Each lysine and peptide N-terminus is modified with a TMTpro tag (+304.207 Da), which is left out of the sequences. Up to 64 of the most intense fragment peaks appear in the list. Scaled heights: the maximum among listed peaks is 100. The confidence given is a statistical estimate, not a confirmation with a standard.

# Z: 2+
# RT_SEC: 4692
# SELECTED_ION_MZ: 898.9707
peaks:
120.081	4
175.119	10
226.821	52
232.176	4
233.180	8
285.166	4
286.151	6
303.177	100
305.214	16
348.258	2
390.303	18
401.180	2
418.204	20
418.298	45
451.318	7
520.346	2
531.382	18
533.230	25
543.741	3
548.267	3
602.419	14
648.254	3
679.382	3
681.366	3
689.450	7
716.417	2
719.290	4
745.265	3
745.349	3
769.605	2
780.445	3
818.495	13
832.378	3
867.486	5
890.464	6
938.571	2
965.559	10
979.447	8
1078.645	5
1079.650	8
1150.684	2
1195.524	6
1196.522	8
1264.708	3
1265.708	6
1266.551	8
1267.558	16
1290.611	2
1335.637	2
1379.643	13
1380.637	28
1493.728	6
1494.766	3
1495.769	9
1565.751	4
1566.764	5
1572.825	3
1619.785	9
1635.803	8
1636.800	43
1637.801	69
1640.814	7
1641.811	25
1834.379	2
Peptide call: IIASEFLADDDQR [firm, 99%]
PTMs: only the fixed ones
Monoisotopic mass: 1795.9277 Da
Intensity explained: 51%
Bonds covered: 12 of 12
Residues the ladder does not order: none
Peak assignments: 120.081 -> F immonium, 175.119 -> y1, 285.166 -> y2-H2O, 286.151 -> y2-NH3, 303.177 -> y2, 305.214 -> cleaved tag, 390.303 -> a1, 401.180 -> y3-NH3, 418.204 -> y3, 418.298 -> b1, 531.382 -> b2, 533.230 -> y4, 602.419 -> b3, 648.254 -> y5, 689.450 -> b4, 719.290 -> y6, 818.495 -> b5, 832.378 -> y7, 890.464 -> parent-NH3 2+, 965.559 -> b6, 979.447 -> y8, 1078.645 -> b7, 1195.524 -> y10, 1196.522 -> y10 13C, 1264.708 -> b9, 1266.551 -> y11, 1379.643 -> y12, 1494.766 -> b11

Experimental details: The digestion used trypsin. Mass spectrometer used: Orbitrap Fusion Lumos.